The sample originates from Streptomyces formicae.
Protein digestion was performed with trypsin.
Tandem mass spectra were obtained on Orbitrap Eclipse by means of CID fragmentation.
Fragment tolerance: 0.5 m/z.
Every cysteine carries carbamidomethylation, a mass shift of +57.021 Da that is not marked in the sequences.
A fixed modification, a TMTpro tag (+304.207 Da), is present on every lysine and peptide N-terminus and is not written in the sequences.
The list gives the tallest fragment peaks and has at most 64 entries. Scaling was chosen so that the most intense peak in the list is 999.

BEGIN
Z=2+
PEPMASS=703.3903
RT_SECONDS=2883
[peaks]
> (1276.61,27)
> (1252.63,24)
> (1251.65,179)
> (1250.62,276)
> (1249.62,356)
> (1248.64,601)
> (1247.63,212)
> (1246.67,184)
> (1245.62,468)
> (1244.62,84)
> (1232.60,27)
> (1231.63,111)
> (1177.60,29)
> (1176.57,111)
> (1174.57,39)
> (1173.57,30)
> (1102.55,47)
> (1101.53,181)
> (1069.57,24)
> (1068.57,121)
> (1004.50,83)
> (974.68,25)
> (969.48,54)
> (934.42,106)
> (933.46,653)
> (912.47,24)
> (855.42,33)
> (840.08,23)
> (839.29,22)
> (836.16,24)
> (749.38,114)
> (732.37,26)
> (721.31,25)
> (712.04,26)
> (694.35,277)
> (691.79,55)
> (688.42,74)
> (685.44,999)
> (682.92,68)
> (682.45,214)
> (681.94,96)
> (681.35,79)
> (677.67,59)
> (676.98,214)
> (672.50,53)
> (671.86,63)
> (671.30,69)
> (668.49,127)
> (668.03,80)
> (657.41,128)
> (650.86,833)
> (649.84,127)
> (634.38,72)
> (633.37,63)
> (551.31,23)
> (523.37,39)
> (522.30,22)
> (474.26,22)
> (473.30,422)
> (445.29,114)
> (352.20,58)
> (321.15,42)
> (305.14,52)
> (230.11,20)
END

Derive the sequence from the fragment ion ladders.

Precursor record: m/z 703.3903 | charge 2+ | neutral mass 1404.766 Da.

Here is the y series, read from the C-terminus and starting from water plus a proton (19.018):
y? 551.31: +532.29 = a gap, left open
y? 749.38: +198.07 = a gap consistent with P + T, or V + V
y? 933.46: +184.08 = a gap consistent with A + L/I, or P + S
y? 1004.50: +71.04 = A
From: last y ion; to: whole peptide (MH+); difference: 401.27 = P with the terminal +304.21

b ions in order from the N-terminus, measured from a proton (1.007):
b2 473.30: +472.29 = a gap consistent with A + P, after taking off the terminal +304.21
b4 657.41: +184.11 = a gap consistent with A + L/I, or P + S
b6 855.42: +198.01 = a gap consistent with P + T, or V + V
b7 912.47: +57.05 = G
b8 969.48: +57.01 = G
b9 1068.57: +99.09 = V
b10 1231.63: +163.06 = Y
What is left from the last b ion to MH+ less water: 156.13 = R

Sequence with mass gaps: PA<184.11><198.01>GGVYR.

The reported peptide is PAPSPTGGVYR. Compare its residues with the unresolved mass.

- PS: calculated 184.085, observed 184.11
- PT: calculated 198.100, observed 198.01
Calculated mass 1404.769 Da; observed 1404.766 Da.

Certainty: 99%
Fragment annotation: 321.15 (y_2-NH3) | 445.29 (a_2) | 473.30 (b_2) | 474.26 (b_2 isotope) | 551.31 (y_5) | 634.38 (y_6-H2O) | 657.41 (b_4) | 694.35 (p-H2O(2+)) | 732.37 (y_7-NH3) | 749.38 (y_7) | 855.42 (b_6) | 912.47 (b_7) | 933.46 (y_9) | 934.42 (y_9 isotope) | 969.48 (b_8) | 1004.50 (y_10) | 1068.57 (b_9) | 1069.57 (b_9 isotope) | 1231.63 (b_10) | 1232.60 (b_10 isotope)